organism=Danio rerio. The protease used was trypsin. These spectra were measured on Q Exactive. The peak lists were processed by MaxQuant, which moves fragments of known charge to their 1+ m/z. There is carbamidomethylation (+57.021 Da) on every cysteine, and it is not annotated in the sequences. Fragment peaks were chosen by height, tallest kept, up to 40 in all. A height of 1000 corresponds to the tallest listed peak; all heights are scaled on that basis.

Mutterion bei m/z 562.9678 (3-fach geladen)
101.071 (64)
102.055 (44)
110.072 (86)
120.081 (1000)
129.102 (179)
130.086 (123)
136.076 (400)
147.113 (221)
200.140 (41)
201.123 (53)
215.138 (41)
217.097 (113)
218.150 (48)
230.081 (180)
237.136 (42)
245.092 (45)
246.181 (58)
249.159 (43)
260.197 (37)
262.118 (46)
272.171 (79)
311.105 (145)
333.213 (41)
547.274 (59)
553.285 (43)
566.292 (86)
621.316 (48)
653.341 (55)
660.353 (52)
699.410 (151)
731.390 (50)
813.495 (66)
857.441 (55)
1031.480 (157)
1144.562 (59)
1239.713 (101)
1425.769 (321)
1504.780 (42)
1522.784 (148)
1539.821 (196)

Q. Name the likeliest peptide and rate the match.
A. FNGEIRIPYTYSVK, 99%

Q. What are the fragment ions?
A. 102.055 -> imm(E), 120.081 -> imm(F), 129.102 -> y1-H2O, 130.086 -> y1-NH3, 136.076 -> imm(Y), 147.113 -> y1, 245.092 -> b2-NH3, 246.181 -> y2, 262.118 -> b2, 333.213 -> y3, 857.441 -> y7, 1239.713 -> y10, 1425.769 -> y12, 1539.821 -> y13

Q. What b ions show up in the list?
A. b2.